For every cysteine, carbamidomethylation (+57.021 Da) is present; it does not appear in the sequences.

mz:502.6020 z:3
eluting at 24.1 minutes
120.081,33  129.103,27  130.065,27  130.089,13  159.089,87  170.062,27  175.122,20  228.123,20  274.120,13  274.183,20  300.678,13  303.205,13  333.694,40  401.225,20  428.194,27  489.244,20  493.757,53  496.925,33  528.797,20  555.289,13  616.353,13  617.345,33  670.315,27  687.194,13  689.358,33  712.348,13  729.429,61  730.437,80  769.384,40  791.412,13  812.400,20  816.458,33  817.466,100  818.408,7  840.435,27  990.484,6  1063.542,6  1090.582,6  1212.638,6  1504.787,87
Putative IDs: {"KWTIHAVDNFFK": "99%"}
Mods: none; Elemental formula: C73H104N18O17; Share of listed intensity explained: 37%; Bond coverage: 8 of 11; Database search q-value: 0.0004
Labelled peaks: 159.089 (imm. W), 333.694 (b5 2+), 769.384 (y6), 120.081 (imm. F), 496.925 (prec-NH3 3+), 689.358 (y11 2+), 670.315 (y5), 129.103 (y1-H2O), 840.435 (y7), 401.225 (internal WTI), 489.244 (y8 2+), 130.089 (y1-NH3), 555.289 (y4), 1212.638 (b10), 1090.582 (y9)

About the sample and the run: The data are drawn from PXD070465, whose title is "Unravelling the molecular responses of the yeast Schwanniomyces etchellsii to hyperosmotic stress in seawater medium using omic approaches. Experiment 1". Recorded for this sample: organism: Schwanniomyces etchellsii; strain: CECT 11406; material: yeast cells. The digestion used trypsin. What were the spectra measured on? TripleTOF 6600+.